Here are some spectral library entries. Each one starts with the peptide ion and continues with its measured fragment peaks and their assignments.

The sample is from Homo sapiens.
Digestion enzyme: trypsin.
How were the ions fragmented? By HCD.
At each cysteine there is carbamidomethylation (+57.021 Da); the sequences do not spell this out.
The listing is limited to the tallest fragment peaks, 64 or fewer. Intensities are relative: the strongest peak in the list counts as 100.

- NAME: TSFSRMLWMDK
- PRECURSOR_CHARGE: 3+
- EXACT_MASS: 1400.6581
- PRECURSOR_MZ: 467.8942
101.107=4 (imm. K)
103.054=6
104.053=27 (imm. M)
115.087=6
116.071=56
120.081=79 (imm. F)
129.102=57 (y1-H2O)
130.065=19
130.086=57 (y1-NH3)
132.081=9
136.075=11
143.082=30
145.061=8
147.113=86 (y1)
159.092=55 (imm. W)
161.092=99 (a2)
162.093=8
171.076=3 (b2-H2O)
187.086=6
189.087=38 (b2)
207.113=35 (int SF-CO)
209.092=4
226.118=16
235.108=8 (int SF)
244.128=16 (y2-H2O)
245.113=10 (y2-NH3)
247.074=6 (int MD)
262.140=97 (y2)
304.171=7
391.208=10 (int FSR)
393.180=43 (y3)
397.213=6
416.125=6
447.215=10
448.204=4
478.240=9 (int SFSR)
522.249=6 (int FSRM)
533.762=38 (y8²⁺)
579.261=25 (y4)
598.288=6 (y9-H2O²⁺)
607.294=100 (y9²⁺)
609.280=10
635.334=22
641.805=9 (y10-H2O²⁺)
650.811=78 (y10²⁺)
674.337=8 (y5-H2O)
692.341=7 (y5)
694.367=8
722.368=21
793.422=12
805.390=7
821.413=28
823.398=14
880.440=9
908.443=25
920.417=12
924.455=13
952.458=18
1011.481=12
1039.486=14
1066.509=8 (y8)
1067.480=29
1085.497=4
1154.512=19
Probability correct: 99%

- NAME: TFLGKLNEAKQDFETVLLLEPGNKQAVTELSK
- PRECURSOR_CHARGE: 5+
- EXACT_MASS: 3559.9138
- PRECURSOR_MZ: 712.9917
120.081=10 (imm. F)
129.103=10 (y1-H2O)
147.113=3 (y1)
173.129=6 (int TV-CO)
199.181=18 (int LL-CO)
201.124=3 (int TV)
215.140=3 (int LE-CO)
221.129=44 (a2)
227.176=18 (int LL)
234.146=11 (y2)
243.134=10 (int LE)
249.124=23 (b2)
269.125=6 (int PGN)
279.136=3
347.230=8 (y3)
362.208=6 (b3)
397.220=10 (int PGNK)
469.306=5 (int LLLE)
476.273=3 (y4)
525.278=3 (int PGNKQ)
568.955=3
574.967=7 (b15³⁺)
577.320=28 (y5)
596.318=3 (int PGNKQA)
601.982=14
608.323=3
628.343=3
636.354=100 (y12²⁺)
646.020=3
676.391=21 (y6)
683.362=6
687.868=3
691.868=17 (y13-H2O²⁺)
700.878=17 (y13²⁺)
728.885=3
737.879=2
738.386=3 (b13-NH3²⁺)
747.428=15 (y7)
757.417=60 (y14²⁺)
774.460=7 (b7)
787.917=2
811.416=5 (b14²⁺)
811.924=7 (b14²⁺ isotope)
813.961=46 (y15²⁺)
815.479=5
848.418=5
852.935=27 (b15-H2O²⁺)
861.941=28 (b15²⁺)
870.502=36 (y16²⁺)
875.489=7 (y8)
897.478=3
902.474=11 (b16-H2O²⁺)
911.475=32 (b16²⁺)
920.546=3
959.013=6 (b17-H2O²⁺)
959.501=6 (b17-NH3²⁺)
968.017=20 (b17²⁺)
974.529=11 (b9)
975.545=7
1024.569=10 (b18²⁺)
1025.063=13 (b18²⁺ isotope)
1074.579=2
1271.697=6 (y12)
2254.916=2
Probability correct: 99%